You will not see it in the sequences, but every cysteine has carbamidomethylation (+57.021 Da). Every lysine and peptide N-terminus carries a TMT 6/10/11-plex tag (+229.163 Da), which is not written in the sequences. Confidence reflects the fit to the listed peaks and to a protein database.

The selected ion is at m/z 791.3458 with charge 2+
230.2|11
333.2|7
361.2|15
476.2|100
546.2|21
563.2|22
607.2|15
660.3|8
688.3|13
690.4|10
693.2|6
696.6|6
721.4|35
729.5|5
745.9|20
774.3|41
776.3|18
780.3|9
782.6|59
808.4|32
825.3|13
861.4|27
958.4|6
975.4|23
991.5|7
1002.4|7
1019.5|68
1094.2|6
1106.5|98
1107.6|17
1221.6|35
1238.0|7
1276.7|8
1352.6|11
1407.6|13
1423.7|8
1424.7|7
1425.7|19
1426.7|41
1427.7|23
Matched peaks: y4 at 563.2 | y6 at 774.3 | y7 at 861.4 | y8 at 975.4 | y9 at 1106.5 | y10 at 1221.6 | b1 at 361.2 | b2 at 476.2 | b3 at 607.2 | b4 at 721.4 | b5 at 808.4 | b7 at 1019.5 | b9 at 1276.7 | b10 at 1407.6 | y4-NH3 at 546.2 | y5-NH3 at 660.3 | y8-NH3 at 958.4 | b7-NH3 at 1002.4 | a1 at 333.2 | a4 at 693.2 | a5 at 780.3 | a7 at 991.5 | precursor-H2O^2+ at 782.6 | y9 13C at 1107.6
Likeliest peptide: MDMNSPNPCMR
Estimated confidence: high, 99%
Lower-ranked matches: none found
Mods: only the fixed ones; Calculated monoisotopic mass: 1580.6771 Da; Intensity explained: 76%; Bonds covered: 8 of 10; Source protein: glutamine--tRNA ligase (PAPYR_2615, A0ABQ8URK0); Observed mass: 1580.677 Da

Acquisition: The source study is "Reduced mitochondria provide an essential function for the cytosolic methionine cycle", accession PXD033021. The analysed material came from Paratrimastix pyriformis. Experimental condition: material: cells; tmt channels: differential centrifugation subcellular fractions (LOPIT). The enzyme used for digestion was trypsin. Run on Orbitrap Fusion, fragmented with CID. Fragments were measured at unit resolution, so match them within 0.5 m/z.